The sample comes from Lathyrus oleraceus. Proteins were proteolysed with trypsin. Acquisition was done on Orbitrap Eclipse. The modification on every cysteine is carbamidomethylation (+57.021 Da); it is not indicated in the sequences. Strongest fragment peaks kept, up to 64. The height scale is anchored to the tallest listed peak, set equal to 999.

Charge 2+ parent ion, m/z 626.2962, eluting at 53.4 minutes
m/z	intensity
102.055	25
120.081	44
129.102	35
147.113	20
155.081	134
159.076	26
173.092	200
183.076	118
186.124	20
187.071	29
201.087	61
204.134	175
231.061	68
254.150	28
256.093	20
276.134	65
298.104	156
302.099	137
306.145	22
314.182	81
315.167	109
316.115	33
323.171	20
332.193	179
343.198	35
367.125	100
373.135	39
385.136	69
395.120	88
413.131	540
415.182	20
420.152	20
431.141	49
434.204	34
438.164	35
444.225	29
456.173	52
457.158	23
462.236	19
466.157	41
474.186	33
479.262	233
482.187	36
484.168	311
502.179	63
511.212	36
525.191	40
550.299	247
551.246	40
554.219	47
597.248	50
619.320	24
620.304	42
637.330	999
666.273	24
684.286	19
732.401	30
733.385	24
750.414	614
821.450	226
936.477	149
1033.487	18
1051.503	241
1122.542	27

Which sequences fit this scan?
EADDALSAFQGK [99%]

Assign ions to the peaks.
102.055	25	a(1)
120.081	44	immonium F
129.102	35	y(1)-H2O
147.113	20	y(1)
155.081	134	none
159.076	26	int SA
173.092	200	a(2)
183.076	118	b(2)-H2O
186.124	20	y(2)-H2O
187.071	29	int AD
201.087	61	b(2)
204.134	175	y(2)
231.061	68	int DD
254.150	28	none
256.093	20	none
276.134	65	int FQ
298.104	156	b(3)-H2O
302.099	137	int ADD
306.145	22	int SAF
314.182	81	y(3)-H2O
315.167	109	y(3)-NH3
316.115	33	b(3)
323.171	20	none
332.193	179	y(3)
343.198	35	int ALSA
367.125	100	none
373.135	39	int ADDA
385.136	69	none
395.120	88	none
413.131	540	b(4)-H2O
415.182	20	int DDAL
420.152	20	none
431.141	49	b(4)
434.204	34	int SAFQ
438.164	35	none
444.225	29	none
456.173	52	none
457.158	23	none
462.236	19	y(4)-NH3
466.157	41	none
474.186	33	a(5)
479.262	233	y(4)
482.187	36	none
484.168	311	b(5)-H2O
502.179	63	b(5)
511.212	36	none
525.191	40	none
550.299	247	y(5)
551.246	40	none
554.219	47	none
597.248	50	b(6)-H2O
619.320	24	y(6)-H2O
620.304	42	y(6)-NH3
637.330	999	y(6)
666.273	24	none
684.286	19	b(7)-H2O
732.401	30	y(7)-H2O
733.385	24	y(7)-NH3
750.414	614	y(7)
821.450	226	y(8)
936.477	149	y(9)
1033.487	18	y(10)-H2O
1051.503	241	y(10)
1122.542	27	y(11)

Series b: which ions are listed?
b2, b3, b4 and b5.

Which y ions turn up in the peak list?
y1, y2, y3, y4, y5, y6, y7, y8, y9, y10 and y11.

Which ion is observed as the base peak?
The ion y(6) gives the peak at m/z 637.330; it corresponds to the last 6 residues (SAFQGK), charge 1+.